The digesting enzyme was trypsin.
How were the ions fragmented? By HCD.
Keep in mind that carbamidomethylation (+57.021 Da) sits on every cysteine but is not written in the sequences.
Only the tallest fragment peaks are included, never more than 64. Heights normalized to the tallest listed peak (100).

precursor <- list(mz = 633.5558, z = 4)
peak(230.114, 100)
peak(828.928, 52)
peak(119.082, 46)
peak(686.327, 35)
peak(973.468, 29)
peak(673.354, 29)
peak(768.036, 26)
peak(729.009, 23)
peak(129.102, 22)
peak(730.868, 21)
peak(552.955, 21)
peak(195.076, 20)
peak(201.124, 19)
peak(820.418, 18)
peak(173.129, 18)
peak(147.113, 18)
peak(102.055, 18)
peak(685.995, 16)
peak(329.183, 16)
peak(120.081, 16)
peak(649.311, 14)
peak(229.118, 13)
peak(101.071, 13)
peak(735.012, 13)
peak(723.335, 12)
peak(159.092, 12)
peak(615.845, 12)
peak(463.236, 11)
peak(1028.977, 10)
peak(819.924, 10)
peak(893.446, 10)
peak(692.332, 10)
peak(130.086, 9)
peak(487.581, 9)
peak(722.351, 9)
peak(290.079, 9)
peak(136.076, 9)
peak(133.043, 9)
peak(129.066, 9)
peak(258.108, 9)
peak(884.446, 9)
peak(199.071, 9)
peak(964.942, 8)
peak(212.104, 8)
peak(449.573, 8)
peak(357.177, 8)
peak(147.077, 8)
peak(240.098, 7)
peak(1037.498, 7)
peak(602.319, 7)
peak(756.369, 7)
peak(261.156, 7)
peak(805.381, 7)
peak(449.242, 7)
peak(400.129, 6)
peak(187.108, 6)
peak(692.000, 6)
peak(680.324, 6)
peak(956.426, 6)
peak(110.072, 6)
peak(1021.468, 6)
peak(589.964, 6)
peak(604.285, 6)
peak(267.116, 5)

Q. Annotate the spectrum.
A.
147.113 → y1 +K
261.156 → y2 +N
463.236 → y4 +AM
615.845 → y11++
673.354 → y12++ +D
449.242 → y12+++
730.868 → y13++ +N[Deamidated]
487.581 → y13+++
828.928 → y15++ +PV
552.955 → y15+++
893.446 → y16++ +E
973.468 → y17++ +C
649.311 → y17+++
1037.498 → y18++ +Q
692.000 → y18+++
735.012 → y19+++ +E
768.036 → y20+++ +V
230.114 → b2 +TQ
329.183 → b3 +V
129.102 → y1-H2O
130.086 → y1-NH3
722.351 → y13-NH3++
819.924 → y15-H2O++
820.418 → y15-NH3++
884.446 → y16-H2O++
1028.977 → y18-NH3++
212.104 → b2-H2O
201.124 → internal-VE-CO
229.118 → internal-VE
240.098 → internal-EQ-H2O
258.108 → internal-EQ
290.079 → internal-CE
357.177 → internal-QVE
101.071 → Imm-Q
102.055 → Imm-E
133.043 → Imm-C(cam)
449.573 → y12+++ 13C
692.332 → y18+++ 13C

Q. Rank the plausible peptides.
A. {"TQVEQCEPVN[Deamidated]DAVRRAVDAMNK": "very high"}

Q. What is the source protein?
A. Glycogen [starch] synthase, liver (GYS2, P54840), residues 76 to 97.

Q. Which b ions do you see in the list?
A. b2 and b3.

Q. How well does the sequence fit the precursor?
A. Error +1.4 ppm vs. calculated m/z 633.5549.

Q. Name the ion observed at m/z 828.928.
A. The ion observed at m/z 828.928 is y15++. It represents the last 15 residues (PVNDAVRRAVDAMNK), charge 2+.